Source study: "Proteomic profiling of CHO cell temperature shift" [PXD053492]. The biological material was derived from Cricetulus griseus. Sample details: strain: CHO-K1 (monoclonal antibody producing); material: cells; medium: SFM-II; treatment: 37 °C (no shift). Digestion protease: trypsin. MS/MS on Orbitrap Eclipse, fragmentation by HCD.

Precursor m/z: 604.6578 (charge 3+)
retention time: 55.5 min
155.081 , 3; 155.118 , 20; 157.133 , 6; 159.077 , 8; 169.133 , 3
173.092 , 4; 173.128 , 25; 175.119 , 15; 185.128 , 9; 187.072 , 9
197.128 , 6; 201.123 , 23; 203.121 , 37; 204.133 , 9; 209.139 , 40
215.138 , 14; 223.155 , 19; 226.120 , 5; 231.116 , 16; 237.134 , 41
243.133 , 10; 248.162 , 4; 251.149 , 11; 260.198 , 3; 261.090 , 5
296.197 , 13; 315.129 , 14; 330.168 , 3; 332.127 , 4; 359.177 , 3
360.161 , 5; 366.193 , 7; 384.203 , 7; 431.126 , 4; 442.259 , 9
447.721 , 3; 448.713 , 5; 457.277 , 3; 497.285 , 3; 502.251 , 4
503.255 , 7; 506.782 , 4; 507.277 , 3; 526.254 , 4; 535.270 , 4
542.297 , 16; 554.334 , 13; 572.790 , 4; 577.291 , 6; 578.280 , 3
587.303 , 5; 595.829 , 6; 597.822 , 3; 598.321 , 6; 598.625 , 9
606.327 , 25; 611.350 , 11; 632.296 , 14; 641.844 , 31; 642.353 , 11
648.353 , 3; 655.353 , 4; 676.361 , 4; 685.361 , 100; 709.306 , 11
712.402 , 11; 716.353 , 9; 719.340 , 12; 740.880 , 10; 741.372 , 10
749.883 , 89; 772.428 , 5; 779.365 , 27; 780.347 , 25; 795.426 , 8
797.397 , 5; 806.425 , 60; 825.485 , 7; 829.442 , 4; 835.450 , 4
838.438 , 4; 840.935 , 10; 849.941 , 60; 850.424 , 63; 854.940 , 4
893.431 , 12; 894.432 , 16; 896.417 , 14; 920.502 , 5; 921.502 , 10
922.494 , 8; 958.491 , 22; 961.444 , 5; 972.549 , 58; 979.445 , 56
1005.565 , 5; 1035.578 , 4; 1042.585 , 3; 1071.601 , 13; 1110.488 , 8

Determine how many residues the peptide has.
17 amino acid residues.

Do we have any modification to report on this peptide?
No, none to report.

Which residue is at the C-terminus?
Arginine, R.

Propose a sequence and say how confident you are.
LSLESAQAEPVRTPASR (very strong)

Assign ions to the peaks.
173.128	a2
175.119	y1
201.123	b2
296.197	b3-H2O
330.168	internal SLE
442.259	y8++
506.782	y9++
542.297	y10++
606.327	y11++
641.844	y12++
676.361	y13-H2O++
685.361	y13++
740.880	y14-H2O++
741.372	y14-NH3++
749.883	y14++
806.425	y15++
840.935	y16-H2O++
849.941	y16++